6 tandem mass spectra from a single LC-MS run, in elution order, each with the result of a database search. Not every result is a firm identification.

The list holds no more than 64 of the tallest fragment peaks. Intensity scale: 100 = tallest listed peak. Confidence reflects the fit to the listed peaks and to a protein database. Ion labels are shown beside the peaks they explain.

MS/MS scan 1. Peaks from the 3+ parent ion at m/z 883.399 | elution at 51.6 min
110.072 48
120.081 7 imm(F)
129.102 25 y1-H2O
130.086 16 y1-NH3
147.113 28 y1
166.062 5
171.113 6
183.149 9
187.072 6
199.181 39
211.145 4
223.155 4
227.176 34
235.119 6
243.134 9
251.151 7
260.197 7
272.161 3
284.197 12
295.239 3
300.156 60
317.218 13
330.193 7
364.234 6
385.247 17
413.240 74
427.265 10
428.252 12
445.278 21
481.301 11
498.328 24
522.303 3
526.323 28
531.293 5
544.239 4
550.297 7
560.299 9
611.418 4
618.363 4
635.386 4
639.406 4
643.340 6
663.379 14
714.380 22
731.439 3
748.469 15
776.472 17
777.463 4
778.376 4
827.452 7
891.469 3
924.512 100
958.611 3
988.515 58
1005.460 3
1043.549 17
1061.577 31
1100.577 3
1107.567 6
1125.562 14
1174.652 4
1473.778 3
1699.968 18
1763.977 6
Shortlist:
#1 KDGSILM(ox)ENNAM(ox)FC(cam)GDGISGWSVK	0.45
Apparently also in the isolation window: ILGELIHPIAM(ox)DQGLK, 2+, precursor 882.49. Ions: 227.176 = b2; 260.197 = y2; 284.197 = b3; 317.218 = y3; 413.240 = b4; 445.278 = y4; 526.323 = b5; 639.406 = b6; 776.472 = b7; 778.376 = y7; 988.515 = y9

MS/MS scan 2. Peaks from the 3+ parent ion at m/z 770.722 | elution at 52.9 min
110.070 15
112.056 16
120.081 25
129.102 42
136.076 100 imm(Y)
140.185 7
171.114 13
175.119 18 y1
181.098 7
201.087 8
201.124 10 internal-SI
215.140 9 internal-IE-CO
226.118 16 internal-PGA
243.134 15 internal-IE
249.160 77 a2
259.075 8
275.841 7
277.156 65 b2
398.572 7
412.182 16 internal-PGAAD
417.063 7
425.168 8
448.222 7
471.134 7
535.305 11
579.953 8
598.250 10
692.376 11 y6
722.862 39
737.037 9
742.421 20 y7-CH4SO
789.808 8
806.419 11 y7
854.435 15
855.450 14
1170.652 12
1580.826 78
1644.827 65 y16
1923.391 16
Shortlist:
#1 IYIEM(ox)PGAADADKINSIIM(ox)GR	0.90

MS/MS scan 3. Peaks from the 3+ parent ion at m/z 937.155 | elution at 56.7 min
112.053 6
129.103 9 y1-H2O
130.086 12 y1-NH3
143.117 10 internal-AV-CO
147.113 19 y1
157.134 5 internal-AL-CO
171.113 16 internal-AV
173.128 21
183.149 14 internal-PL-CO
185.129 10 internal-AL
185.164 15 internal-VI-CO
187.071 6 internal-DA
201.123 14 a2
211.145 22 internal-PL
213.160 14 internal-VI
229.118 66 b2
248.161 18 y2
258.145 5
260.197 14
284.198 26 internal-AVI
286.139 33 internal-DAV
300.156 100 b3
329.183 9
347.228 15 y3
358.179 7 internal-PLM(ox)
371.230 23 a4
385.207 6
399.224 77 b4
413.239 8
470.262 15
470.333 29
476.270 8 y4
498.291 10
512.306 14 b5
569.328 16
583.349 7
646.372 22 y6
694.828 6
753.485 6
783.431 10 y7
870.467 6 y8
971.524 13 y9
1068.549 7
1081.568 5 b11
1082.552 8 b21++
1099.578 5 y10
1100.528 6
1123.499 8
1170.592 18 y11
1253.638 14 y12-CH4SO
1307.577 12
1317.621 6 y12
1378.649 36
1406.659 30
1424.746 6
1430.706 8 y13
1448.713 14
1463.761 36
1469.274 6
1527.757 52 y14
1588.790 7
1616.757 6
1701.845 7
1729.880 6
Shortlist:
#1 IDAVIVALGNDSNPLM(ox)AQTSHGLEVTK	0.99

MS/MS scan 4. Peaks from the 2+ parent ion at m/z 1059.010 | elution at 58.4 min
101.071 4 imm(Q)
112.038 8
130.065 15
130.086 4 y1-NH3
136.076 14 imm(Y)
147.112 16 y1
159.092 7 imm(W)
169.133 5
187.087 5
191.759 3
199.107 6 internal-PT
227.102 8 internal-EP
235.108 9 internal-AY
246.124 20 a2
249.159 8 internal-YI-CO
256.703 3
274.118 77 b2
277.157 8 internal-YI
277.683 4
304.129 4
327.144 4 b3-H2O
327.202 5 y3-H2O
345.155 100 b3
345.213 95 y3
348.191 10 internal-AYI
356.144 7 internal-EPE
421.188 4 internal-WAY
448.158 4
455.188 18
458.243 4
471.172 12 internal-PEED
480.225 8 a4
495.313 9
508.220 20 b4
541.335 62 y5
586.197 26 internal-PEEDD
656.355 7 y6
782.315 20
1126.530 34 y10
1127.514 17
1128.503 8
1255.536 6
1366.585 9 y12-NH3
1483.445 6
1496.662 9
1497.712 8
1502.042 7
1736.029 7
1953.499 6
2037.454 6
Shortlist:
#1 SWAYILQEPEEDDPVPTK	0.90

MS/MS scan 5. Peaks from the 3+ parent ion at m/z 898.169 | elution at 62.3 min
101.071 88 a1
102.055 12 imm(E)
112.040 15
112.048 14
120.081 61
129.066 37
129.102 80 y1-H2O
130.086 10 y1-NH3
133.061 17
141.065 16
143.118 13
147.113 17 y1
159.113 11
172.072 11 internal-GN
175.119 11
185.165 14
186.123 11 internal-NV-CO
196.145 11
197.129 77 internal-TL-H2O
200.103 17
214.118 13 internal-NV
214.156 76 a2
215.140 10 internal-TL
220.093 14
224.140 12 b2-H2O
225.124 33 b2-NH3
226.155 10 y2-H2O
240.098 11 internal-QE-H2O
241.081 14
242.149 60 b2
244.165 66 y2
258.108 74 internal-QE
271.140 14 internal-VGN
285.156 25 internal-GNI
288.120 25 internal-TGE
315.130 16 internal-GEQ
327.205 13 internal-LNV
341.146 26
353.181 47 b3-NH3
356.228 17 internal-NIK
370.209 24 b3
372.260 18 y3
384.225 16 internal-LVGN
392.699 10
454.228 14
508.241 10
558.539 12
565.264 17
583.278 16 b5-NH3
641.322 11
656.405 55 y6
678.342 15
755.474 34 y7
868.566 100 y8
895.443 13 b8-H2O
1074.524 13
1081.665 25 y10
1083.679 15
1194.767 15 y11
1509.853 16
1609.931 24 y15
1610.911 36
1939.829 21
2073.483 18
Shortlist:
#1 QLQETLAEGITGEQLNVLVGNIKPK	0.90

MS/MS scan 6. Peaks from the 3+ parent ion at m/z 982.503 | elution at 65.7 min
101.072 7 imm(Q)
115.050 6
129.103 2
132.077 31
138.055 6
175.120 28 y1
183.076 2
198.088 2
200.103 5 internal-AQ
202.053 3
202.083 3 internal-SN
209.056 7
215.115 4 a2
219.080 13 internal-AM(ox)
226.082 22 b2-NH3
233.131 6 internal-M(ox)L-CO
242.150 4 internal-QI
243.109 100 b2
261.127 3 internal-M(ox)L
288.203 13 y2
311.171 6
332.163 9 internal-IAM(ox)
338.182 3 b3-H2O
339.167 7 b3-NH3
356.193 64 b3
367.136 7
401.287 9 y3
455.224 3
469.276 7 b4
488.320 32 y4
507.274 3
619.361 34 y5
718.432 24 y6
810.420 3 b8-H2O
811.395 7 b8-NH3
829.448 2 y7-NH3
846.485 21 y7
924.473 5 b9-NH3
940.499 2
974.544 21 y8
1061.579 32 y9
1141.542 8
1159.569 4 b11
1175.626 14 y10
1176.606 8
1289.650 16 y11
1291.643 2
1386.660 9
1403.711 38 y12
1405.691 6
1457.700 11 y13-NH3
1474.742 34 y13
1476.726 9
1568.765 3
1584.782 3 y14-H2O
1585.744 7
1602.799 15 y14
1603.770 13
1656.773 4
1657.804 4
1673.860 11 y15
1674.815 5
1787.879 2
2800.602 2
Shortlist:
#1 NQILSNTGIAM(ox)LAQANNNSQQVMSLLR	0.99

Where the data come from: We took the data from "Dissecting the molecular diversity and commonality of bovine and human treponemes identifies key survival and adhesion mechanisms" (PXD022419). Sample details: organism: Treponema pedis; material: cell pellet. Digestion enzyme: trypsin. Spectrometer: Q Exactive.